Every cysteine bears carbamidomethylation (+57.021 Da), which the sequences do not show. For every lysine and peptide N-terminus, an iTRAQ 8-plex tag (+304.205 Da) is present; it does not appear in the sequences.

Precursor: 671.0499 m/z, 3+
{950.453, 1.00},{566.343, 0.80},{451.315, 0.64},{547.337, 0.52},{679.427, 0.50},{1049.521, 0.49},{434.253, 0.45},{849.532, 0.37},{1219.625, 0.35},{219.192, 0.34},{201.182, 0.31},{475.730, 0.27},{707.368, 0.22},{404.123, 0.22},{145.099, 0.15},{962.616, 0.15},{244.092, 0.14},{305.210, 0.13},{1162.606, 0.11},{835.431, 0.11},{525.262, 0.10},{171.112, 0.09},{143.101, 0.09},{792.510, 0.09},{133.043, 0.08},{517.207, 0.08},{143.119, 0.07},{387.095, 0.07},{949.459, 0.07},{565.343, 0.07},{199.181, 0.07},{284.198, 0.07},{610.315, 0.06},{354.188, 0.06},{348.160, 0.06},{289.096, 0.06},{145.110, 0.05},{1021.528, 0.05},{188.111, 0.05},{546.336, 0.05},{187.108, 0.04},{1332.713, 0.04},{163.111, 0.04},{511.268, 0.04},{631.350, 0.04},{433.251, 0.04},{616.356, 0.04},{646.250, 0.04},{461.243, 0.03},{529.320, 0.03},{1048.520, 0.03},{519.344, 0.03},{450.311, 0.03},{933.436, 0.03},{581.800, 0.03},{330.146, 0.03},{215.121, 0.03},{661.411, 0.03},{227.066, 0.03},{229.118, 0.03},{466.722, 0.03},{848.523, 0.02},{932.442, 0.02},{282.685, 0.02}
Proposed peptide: EICQDVLGLLDK
Reliability: confident, 99%
Precursor mass error: -0.1 ppm; Matched intensity: 74%; Bonds covered: 11 of 11; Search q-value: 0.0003; Measured neutral mass: 2010.128 Da
Identified fragments:
C(cam) immonium	133.04
LG-CO internal	143.12
LG internal	171.11
LD internal	229.12
QD internal	244.09
LGL internal	284.20
CQ internal	289.10
tag ion	305.21
CQD internal	404.12
b1	434.25
y1	451.32
ICQD internal	517.21
a2	519.34
b2	547.34
y2	566.34
y3-H2O	661.41
y3	679.43
b3	707.37
y4	792.51
b4	835.43
y5	849.53
b5-H2O	932.44
b5	950.45
y6	962.62
a6	1021.53
b6	1049.52
b7	1162.61
b8	1219.63
b9	1332.71

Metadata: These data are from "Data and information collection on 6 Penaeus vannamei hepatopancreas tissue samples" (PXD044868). The sample is from Penaeus vannamei. Recorded for this sample: material: hepatopancreas; treatment: white spot syndrome virus infection; time: 12 h post infection. The digestion used trypsin. Source instrument: Q Exactive HF.